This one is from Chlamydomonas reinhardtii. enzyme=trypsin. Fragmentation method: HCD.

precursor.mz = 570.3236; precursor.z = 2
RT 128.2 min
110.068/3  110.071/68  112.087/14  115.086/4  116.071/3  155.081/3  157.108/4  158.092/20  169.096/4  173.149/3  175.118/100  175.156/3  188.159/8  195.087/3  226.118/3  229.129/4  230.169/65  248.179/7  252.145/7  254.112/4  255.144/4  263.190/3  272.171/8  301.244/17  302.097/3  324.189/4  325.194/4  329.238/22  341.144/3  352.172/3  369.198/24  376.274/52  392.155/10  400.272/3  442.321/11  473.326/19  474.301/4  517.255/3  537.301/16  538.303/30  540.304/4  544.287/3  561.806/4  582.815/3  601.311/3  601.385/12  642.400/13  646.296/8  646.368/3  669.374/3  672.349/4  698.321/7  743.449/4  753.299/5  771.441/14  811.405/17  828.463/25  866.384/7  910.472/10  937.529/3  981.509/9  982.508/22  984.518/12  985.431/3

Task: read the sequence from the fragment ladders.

The precursor at m/z 570.3236 with charge 2+ has a neutral mass of 1138.633 Da.

y series, C-terminal end first, starting from the mass of water plus a proton (19.018):
y1 175.118: +156.100 = R
y3 369.198: +194.080 = possibly G + H (order not shown)
y? 698.321: +329.123 = residues left unassigned
y? 811.405: +113.084 = L/I
Final y -> MH+: 328.23 = V with the terminal +229.16

In the b series, reading runs from the N-terminus and begins at a proton (1.007):
b1 329.238: +328.231 = V with the terminal +229.16
b2 442.321: +113.083 = L/I
b4 642.400: +200.079 = possibly A + E (order not shown)
b5 771.441: +129.041 = E
b6 828.463: +57.022 = G
The last b ion falls 293.17 short of MH+ minus water, which corresponds to possibly H + R (order not shown)

The complement of y 175.118 lies 137.07 from b 828.463: H

Reading, N- to C-terminus: (+229.16)-VL<200.079>EGHR (unresolved stretches are given as masses). Mass does not tell L from I, so L stands for either.

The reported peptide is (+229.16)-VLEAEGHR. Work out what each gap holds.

The gap of 200.079 is EA, calculated 200.080.
Peptide mass: 1138.630 Da (calculated).

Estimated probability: 0.98
Explained peaks: 175.118 = y_1 | 369.198 = y_3 | 698.321 = y_6 | 811.405 = y_7 | 329.238 = b_1 | 442.321 = b_2 | 642.400 = b_4 | 771.441 = b_5 | 828.463 = b_6 | 157.108 = y_1-H2O | 158.092 = y_1-NH3 | 352.172 = y_3-NH3 | 301.244 = a_1 | 743.449 = a_5 | 561.806 = precursor-NH3²⁺ | 195.087 = GH internal | 110.071 = immonium H | 112.087 = immonium R-NH3 | 230.169 = whole tag